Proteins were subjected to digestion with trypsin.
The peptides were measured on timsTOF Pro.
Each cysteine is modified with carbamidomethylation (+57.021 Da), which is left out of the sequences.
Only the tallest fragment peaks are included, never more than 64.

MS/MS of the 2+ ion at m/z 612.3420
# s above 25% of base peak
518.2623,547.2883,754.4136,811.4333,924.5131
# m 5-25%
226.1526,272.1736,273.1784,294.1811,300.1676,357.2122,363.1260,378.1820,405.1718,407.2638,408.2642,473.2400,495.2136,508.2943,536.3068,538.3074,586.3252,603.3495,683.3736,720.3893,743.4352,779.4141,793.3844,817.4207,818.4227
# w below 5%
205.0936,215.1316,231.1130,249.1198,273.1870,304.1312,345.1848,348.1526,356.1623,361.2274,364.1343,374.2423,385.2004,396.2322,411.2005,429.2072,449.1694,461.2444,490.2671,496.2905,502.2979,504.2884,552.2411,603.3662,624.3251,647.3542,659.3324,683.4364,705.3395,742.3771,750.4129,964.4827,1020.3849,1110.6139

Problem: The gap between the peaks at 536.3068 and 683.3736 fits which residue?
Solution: It works out to 147.0668, which fits phenylalanine (F) (residue mass 147.0684).

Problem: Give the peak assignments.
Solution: y2+ at 294.1811; y3+ at 407.2638; y4+ at 536.3068; y5+ at 683.3736; y6+ at 754.4136; y7+ at 811.4333; y8+ at 924.5131; b2+ at 300.1676; b7+ at 817.4207; y9-NH3++ at 547.2883; a2+ at 272.1736; int AFE at 348.1526

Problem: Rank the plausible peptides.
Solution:
#1 IWLGAFELFK (confidence 0.99)

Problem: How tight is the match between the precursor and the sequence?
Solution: We calculate m/z 612.3448, so the error is -4.6 ppm.

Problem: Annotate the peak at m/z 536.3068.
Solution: At m/z 536.3068 the ion is y4+, which denotes the last 4 residues (ELFK), charge 1+.

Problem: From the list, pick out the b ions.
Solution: b2 and b7.